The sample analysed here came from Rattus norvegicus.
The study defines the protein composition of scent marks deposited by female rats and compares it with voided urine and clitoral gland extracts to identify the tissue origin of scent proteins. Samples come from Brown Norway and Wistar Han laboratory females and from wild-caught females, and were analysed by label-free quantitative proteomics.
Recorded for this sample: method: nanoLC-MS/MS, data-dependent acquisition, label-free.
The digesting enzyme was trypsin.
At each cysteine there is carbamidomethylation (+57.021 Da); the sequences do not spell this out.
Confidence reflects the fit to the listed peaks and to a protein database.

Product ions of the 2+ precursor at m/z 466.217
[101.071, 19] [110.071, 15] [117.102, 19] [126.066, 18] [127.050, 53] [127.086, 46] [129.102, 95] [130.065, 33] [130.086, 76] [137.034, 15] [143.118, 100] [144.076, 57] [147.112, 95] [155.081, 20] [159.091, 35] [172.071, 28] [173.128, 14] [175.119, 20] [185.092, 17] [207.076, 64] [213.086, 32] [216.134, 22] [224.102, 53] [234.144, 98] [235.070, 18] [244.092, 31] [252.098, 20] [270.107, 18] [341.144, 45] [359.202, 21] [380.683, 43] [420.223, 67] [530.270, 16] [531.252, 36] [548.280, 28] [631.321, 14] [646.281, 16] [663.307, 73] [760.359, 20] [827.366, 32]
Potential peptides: {"NGPDQWSK": "confident, 99%"}
Monoisotopic mass: 930.4195 Da; Matched intensity: 68%; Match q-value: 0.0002; Precursor neutral mass: 930.419 Da; Residues whose order the peaks leave open: N1-G2
Peaks accounted for: imm(Q) (101.07), internal-GP-CO (127.09), y1-H2O (129.10), y1-NH3 (130.09), a2 (144.08), y1 (147.11), internal-GP (155.08), imm(W) (159.09), b2 (172.07), internal-PD-CO (185.09), internal-PD (213.09), y2-H2O (216.13), y2 (234.14), internal-DQ (244.09), b3-NH3 (252.10), internal-GPD (270.11), internal-PDQ (341.14), y6^2 (380.68), y3 (420.22), y4-H2O (530.27), y4-NH3 (531.25), y4 (548.28), y5-NH3 (646.28), y5 (663.31), y6 (760.36)